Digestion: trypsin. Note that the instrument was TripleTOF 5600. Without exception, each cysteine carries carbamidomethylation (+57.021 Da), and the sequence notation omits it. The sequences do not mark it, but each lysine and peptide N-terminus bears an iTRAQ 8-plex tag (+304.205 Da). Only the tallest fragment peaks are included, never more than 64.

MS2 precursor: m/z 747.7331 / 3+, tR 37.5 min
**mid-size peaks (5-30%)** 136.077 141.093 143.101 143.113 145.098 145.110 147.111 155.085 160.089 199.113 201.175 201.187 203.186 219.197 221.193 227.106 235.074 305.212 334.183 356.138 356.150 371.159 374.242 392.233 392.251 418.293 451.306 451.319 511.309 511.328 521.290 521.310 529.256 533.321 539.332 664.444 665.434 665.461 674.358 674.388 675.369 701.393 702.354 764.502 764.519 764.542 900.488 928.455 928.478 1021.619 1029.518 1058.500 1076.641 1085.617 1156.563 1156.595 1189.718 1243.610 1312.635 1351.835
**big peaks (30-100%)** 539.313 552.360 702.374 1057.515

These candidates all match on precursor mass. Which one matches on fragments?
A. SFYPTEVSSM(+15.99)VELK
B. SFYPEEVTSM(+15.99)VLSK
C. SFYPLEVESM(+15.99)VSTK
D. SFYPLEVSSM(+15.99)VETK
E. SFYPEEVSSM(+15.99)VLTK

E, namely SFYPEEVSSM(+15.99)VLTK. Count of matched b and y ions: 6 for A, 8 for B, 5 for C, 5 for D and 12 for E.

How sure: 99%
Fragment annotation:
702.374 → b3
1057.515 → b6
552.360 → y2
539.313 → b2
928.478 → b5
674.388 → a3
451.319 → y1
665.461 → y3
392.251 → b1
1243.610 → b8
136.077 → imm(Y)
521.310 → b2-H2O
305.212 → intact tag
511.309 → a2
235.074 → internal-SM(+15.99)
764.519 → y4
1029.518 → a6
1021.619 → y7-CH4SO
1156.595 → b7
1312.635 → b9-H2O
1085.617 → y7